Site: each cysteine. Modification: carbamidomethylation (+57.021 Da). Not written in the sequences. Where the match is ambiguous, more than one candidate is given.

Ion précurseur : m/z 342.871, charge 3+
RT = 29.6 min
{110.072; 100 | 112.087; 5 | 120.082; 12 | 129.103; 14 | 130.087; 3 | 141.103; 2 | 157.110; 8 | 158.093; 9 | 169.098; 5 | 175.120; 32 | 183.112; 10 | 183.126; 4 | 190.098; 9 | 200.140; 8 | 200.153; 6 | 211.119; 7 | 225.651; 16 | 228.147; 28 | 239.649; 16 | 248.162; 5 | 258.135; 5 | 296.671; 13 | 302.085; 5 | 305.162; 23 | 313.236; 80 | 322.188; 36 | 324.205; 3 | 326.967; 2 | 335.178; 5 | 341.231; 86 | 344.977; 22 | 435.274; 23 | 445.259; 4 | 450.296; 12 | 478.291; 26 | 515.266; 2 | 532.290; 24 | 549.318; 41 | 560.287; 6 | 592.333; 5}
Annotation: 175.120 [y1+ +R], 322.188 [y2+ +F], 435.274 [y3+ +I], 549.318 [y4+ +N], 228.147 [b2+ +RA], 341.231 [b3+ +I], 478.291 [b4+ +H], 239.649 [b4++], 592.333 [b5+ +N], 296.671 [b5++], 157.110 [y1-H2O+], 158.093 [y1-NH3+], 305.162 [y2-NH3+], 532.290 [y4-NH3+], 335.178 [y5-NH3++], 211.119 [b2-NH3+], 324.205 [b3-NH3+], 200.153 [a2+], 313.236 [a3+], 450.296 [a4+], 110.072 [imm H], 112.087 [imm R-NH3], 120.082 [imm F]
ID: RAIHNIFR (firm)
Formula: C46H75N17O10
Calculated monoisotopic mass: 1025.5883 Da
Backbone bonds with an ion: 6 of 7
Stretches of unproven order: R1-A2

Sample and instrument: The biological material was derived from Homo sapiens. Peptide fragmentation: HCD.